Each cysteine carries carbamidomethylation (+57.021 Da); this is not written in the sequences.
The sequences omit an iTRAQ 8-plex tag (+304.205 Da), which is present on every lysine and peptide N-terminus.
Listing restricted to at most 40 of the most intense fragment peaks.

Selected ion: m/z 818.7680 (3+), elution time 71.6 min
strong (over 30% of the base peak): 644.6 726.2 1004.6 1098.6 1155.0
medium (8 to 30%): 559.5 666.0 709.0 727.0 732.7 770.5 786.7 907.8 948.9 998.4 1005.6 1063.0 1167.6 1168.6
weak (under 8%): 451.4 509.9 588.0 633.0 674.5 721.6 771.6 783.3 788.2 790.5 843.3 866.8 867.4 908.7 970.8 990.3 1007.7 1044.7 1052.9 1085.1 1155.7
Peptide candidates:
1. GRLDSGQVGLYPANYVEAIQ [very strong]
Modifications: only the fixed ones
Calculated monoisotopic mass: 2453.2857 Da
Explained intensity: 73%
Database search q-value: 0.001
Protein: Protein kinase C and casein kinase substrate in neurons 2 protein (Pacsin2, Q9QY17)
Protein positions: 469-488
Measured neutral mass: 2453.282 Da
Residues whose order the peaks leave open: G1-Q7, V8-G9, A13-N14
Fragment ions: 509.9 b7++; 559.5 y5 or b8++; 588.0 b9++; 644.6 b10++; 726.2 b11++; 867.4 b14++; 907.8 y8; 908.7 y8 isotope; 948.9 b15++; 998.4 b16++; 1004.6 y9; 1005.6 y9 isotope; 1063.0 b17++; 1098.6 b18++; 1155.0 b19++; 1167.6 y10; 1168.6 y10 isotope

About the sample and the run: Sample origin: Rattus rattus. The sample: material: INS-1E insulinoma cells; strain: INS-1E. Cleavage enzyme: trypsin. Run on LTQ Orbitrap Velos, fragmented with CID. Fragment masses are of low resolution, good to about 0.5 m/z.